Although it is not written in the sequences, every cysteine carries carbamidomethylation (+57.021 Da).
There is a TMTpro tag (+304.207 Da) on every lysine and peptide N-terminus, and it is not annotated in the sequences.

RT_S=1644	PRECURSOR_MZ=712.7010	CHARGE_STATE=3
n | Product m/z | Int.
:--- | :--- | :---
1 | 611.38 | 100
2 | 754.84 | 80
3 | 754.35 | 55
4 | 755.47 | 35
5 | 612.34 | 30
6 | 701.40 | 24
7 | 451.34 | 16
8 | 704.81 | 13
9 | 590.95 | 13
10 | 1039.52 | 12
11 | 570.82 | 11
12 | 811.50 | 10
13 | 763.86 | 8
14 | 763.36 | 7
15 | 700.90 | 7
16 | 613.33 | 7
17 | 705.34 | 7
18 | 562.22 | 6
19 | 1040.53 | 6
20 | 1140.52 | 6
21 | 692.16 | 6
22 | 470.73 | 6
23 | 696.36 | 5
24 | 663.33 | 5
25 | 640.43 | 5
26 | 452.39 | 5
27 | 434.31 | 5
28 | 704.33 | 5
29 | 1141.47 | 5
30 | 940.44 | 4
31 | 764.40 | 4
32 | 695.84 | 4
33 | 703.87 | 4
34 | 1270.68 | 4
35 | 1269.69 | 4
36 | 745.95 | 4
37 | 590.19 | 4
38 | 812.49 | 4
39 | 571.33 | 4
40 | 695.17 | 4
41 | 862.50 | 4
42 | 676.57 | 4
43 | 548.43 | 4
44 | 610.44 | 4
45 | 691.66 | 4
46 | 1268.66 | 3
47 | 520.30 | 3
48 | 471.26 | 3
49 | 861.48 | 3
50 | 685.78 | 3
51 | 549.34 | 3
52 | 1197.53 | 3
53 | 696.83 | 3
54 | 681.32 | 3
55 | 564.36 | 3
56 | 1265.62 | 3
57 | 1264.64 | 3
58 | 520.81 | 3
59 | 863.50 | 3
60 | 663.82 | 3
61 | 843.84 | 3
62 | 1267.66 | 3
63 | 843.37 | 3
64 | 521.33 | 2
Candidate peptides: {"ESTGNM[Oxidation]VTGQTVCK": "firm, 99%"}
Modified residues: oxidation on M6; Error: -1.7 ppm; Intensity explained: 51%; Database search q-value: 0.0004; Protein match: Condensin complex subunit 1 (NCAPD2, Q15021); Measured neutral mass: 2135.081 Da
Identified fragments:
451.34  y1
452.39  y1 iso1
520.30  b7^2
570.82  b8^2
611.38  y2
612.34  y2 iso1
704.81  b11-H2O^2
754.84  b12-H2O^2
763.86  b12^2
811.50  y4
812.49  y4 iso1
940.44  b6
1039.52  b7
1040.53  b7 iso1
1140.52  b8
1141.47  b8 iso1
1197.53  b9

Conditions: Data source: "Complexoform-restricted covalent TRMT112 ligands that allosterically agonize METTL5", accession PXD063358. The origin of the sample is Homo sapiens. Sample conditions: strain: Ramos; material: cells; extract: streptavidin enrichment of probe-labelled proteins (protein-directed ABPP); method: TMT multiplex, MS3, Orbitrap; multiplexed conditions: DMSO or competitors FWG-1A, FWG-1B, FWG-2A, FWG-2B (50 µM, 3 h) followed by alkyne probes FWG-3A, FWG-3B, FWG-4A, FWG-4B (10 µM, 1 h); fraction: 07. Proteolytic enzyme: trypsin. The method of fragmentation was CID. MS2 resolution: low (0.5 m/z tolerance).